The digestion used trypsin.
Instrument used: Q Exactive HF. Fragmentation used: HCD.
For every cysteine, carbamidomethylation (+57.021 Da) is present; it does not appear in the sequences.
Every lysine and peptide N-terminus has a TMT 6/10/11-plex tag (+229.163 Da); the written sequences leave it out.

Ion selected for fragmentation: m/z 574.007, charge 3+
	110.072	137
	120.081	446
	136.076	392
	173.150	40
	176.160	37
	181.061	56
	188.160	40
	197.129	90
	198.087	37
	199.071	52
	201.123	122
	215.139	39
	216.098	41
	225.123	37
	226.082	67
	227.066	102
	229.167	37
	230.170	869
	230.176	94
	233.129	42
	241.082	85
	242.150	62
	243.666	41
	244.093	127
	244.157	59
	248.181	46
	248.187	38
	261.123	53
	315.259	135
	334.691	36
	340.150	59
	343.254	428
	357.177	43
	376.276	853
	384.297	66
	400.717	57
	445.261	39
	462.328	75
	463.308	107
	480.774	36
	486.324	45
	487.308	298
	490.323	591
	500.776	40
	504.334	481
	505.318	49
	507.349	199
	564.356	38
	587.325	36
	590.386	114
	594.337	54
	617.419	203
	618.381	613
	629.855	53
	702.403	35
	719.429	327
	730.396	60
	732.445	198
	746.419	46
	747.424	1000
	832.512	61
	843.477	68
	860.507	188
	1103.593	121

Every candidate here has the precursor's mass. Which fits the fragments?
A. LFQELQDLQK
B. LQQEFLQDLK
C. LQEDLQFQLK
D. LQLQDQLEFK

Answer: A
Matches (b and y ions) = 10 for A, 3 for B, 4 for C and 2 for D.

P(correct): 99%
Fragment assignments:
| m/z | ion |
|---|---|
| 376.276 | y1+ |
| 504.334 | y2+ |
| 617.419 | y3+ |
| 732.445 | y4+ |
| 343.254 | b1+ |
| 490.323 | b2+ |
| 618.381 | b3+ |
| 747.424 | b4+ |
| 860.507 | b5+ |
| 1103.593 | b7+ |
| 486.324 | y2-H2O+ |
| 487.308 | y2-NH3+ |
| 244.157 | y2-NH3++ |
| 730.396 | b4-NH3+ |
| 843.477 | b5-NH3+ |
| 315.259 | a1+ |
| 462.328 | a2+ |
| 590.386 | a3+ |
| 719.429 | a4+ |
| 832.512 | a5+ |
| 216.098 | internal QD-CO |
| 242.150 | internal LQ |
| 244.093 | internal QD |
| 357.177 | internal LQD |
| 120.081 | imm. F |
| 230.170 | whole tag |